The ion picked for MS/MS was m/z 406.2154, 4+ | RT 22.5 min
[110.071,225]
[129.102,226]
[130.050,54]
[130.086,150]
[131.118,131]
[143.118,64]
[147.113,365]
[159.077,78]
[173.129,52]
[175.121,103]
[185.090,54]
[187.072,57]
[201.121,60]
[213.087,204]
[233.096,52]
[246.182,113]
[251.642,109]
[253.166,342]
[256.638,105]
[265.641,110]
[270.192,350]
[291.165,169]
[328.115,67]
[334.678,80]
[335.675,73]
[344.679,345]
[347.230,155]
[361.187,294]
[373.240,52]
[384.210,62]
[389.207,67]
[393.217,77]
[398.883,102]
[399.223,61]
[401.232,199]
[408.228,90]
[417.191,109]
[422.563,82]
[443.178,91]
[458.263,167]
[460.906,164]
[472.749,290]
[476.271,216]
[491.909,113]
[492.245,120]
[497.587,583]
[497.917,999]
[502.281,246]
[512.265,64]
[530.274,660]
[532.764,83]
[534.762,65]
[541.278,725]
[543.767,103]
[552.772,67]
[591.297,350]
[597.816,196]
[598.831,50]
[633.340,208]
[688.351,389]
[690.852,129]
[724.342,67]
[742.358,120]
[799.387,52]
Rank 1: LQDAIHERDQLQR
Estimated confidence: 50%
Other contenders: LQDALHERDQLQR - 50%
These differ only by I and L, which have the same mass.
Precursor neutral mass: 1620.832 Da
Fragment matches (top candidate):
m/z 110.071: H immonium
m/z 175.121: y1
m/z 361.187: y8(3+)
m/z 398.883: y9(3+)
m/z 399.223: y6-H2O(2+)
m/z 408.228: y6(2+)
m/z 422.563: y10(3+)
m/z 460.906: y11(3+)
m/z 472.749: y7(2+)
m/z 532.764: y8-NH3(2+)
m/z 541.278: y8(2+)
m/z 597.816: y9(2+)
m/z 633.340: y10(2+)
m/z 690.852: y11(2+)
Further peaks fit a co-eluting peptide: IRMEPDETVK, 3+, precursor 406.54. Ions: y1 147.113, y2 246.182, b2 270.192, y3 347.230, b3 401.232, y4 476.271, b4 530.274, y5 591.297, y6 688.351, b6 742.358

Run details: The study covers Homo sapiens and Mus musculus. Sample details: strain: C57BL/6; material: cerebellum; genotype: wild type; extract: whole tissue lysate (8 M urea); method: Orbitrap Exploris 480. The protease used was trypsin. The experiment used HCD for fragmentation.